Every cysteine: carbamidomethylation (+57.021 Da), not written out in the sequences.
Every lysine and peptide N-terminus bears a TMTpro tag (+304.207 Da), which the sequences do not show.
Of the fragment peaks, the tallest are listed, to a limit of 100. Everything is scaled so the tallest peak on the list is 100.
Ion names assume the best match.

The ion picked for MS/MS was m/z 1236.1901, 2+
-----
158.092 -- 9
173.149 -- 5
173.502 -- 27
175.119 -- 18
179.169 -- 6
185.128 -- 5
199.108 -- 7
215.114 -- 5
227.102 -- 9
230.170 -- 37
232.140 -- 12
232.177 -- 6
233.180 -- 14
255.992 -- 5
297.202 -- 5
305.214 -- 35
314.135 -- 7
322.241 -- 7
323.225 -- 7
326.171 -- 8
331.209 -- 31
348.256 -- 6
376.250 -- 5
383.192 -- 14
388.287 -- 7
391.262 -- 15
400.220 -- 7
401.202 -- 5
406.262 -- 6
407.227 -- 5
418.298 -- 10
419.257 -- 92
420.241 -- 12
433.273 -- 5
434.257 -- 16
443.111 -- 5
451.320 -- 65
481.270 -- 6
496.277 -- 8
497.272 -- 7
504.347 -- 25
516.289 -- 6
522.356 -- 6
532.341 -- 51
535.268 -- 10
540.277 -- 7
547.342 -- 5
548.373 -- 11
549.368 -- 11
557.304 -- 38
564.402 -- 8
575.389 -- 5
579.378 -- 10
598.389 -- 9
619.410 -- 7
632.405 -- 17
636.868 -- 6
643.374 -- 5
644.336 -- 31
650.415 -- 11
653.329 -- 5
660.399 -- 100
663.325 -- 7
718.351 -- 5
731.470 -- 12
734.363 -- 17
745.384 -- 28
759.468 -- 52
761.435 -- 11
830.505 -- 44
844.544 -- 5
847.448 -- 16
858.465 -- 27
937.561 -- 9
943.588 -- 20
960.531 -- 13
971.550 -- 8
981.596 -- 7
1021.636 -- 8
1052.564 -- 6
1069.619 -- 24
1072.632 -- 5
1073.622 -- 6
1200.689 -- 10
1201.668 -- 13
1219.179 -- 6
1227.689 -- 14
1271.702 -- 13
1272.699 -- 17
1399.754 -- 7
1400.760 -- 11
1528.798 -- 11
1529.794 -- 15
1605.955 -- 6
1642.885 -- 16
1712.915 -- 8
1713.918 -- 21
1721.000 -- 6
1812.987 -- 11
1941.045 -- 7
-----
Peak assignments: 175.119 [y1] | 232.140 [y2] | 331.209 [y3] | 557.304 [y5] | 644.336 [y6] | 745.384 [y7] | 858.465 [y8] | 971.550 [y9] | 1271.702 [y12] | 1399.754 [y13] | 1528.798 [y14] | 1712.915 [y16] | 419.257 [b1] | 532.341 [b2] | 660.399 [b3] | 759.468 [b4] | 830.505 [b5] | 943.588 [b6] | 1072.632 [b7] | 1200.689 [b8] | 158.092 [y1-NH3] | 215.114 [y2-NH3] | 540.277 [y5-NH3] | 643.374 [b3-NH3] | 391.262 [a1] | 504.347 [a2] | 632.405 [a3] | 731.470 [a4] | 1227.689 [precursor-NH3 2+] | 185.128 [int AL] | 199.108 [int PE-CO] | 227.102 [int PE] | 314.135 [int SPE] | 326.171 [int PEV] | 383.192 [int PEVG] | 305.214 [whole tag] | 1272.699 [y12 isotope] | 1400.760 [y13 isotope] | 1529.794 [y14 isotope]
First choice: NLQVALEQAQTILTSPEVGR
Certainty: 99%
Elemental formula: C101[13C]7H184N28[15N]2O35 | Mass error: -2.4 ppm | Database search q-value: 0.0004 | Protein match: Spectrin repeat containing nuclear envelope protein 1 (Syne1, A0ABK0LEP2) | Position in protein: 5631-5650 | Order not fixed by the main ion series: A9-T11, P16-E17

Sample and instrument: The sample was prepared from Rattus norvegicus. Conditions of this sample: material: whole brain. The proteins had been digested by trypsin. Run on Orbitrap Fusion, fragmented with HCD.